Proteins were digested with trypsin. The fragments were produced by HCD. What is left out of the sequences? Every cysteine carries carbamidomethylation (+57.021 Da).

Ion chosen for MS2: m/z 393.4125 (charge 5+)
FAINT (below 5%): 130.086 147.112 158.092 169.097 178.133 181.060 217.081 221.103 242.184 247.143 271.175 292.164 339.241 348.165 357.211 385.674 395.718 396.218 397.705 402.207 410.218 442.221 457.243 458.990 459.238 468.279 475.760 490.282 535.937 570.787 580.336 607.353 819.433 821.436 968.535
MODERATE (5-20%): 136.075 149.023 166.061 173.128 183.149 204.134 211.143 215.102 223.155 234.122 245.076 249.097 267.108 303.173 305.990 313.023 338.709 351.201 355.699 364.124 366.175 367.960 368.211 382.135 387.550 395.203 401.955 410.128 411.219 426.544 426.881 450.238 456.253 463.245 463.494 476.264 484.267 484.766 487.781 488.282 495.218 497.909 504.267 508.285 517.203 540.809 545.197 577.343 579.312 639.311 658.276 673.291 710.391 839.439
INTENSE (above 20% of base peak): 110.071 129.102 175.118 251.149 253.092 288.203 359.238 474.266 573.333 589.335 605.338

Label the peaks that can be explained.
y1	175.118
y2	288.203
y3	359.238
y4	474.266
y5	573.333
y6	710.391
y6 2+	355.699
y7	839.439
y8 2+	484.267
y9 2+	540.809
y10 2+	589.335
y12 3+	490.282
b2	251.149
b3	366.175
b4	495.218
b5	658.276
b7 2+	442.221
y1-NH3	158.092
y2-NH3	271.175
y4-H2O	456.253
y4-NH3	457.243
y7-H2O 2+	411.219
y10-H2O 2+	580.336
b3-H2O	348.165
a2	223.155
int. PL-CO	183.149
int. PL	211.143
int. VD	215.102
int. DE-CO	217.081
int. LK	242.184
int. DE	245.076
int. EH-H2O	249.097
int. HD	253.092
int. EH	267.108
int. YK	292.164
int. HDE-H2O	364.124
int. HDE	382.135
int. KEH	395.203
int. PLKE	468.279
int. LKEH	508.285
int. HDEY	545.197
int. PLKEH	605.338
immonium H	110.071
immonium Y	136.075
y8 2+ 13C	484.766

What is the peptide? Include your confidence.
LHDEYKPLKEHVDALR (prob. 99%)

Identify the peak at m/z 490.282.
The peak at m/z 490.282 is the ion y12 3+, which here means the last 12 residues (YKPLKEHVDALR), charge 3+.

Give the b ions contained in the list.
b2, b3, b4, b5 and b7.

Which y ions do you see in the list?
y1, y2, y3, y4, y5, y6, y7, y8, y9, y10 and y12.